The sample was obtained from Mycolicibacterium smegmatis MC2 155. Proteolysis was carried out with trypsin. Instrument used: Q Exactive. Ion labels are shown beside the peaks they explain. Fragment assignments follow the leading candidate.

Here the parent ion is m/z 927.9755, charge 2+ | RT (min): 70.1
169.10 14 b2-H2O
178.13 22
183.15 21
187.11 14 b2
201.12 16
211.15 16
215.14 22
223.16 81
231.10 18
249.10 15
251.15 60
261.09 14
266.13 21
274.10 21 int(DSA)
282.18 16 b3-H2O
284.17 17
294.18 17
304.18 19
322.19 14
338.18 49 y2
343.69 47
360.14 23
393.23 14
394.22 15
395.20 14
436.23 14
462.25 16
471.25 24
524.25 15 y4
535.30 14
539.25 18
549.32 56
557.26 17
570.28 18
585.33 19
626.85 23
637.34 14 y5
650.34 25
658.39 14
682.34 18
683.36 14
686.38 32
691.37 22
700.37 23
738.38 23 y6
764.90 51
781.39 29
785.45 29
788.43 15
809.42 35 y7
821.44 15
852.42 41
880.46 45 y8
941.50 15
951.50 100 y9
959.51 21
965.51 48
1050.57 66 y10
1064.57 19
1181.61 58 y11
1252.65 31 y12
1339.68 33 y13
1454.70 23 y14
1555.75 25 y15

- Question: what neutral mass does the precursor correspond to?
  1853.936 Da, where the mass equals 2 times (m/z − 1.00728).

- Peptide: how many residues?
  It contains 18 residues.

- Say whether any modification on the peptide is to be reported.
  None to report.

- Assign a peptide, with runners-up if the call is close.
  VSITDSAMVAAATLADRY (high, 99%)

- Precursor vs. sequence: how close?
  Computed m/z 927.9669, giving +9.2 ppm error.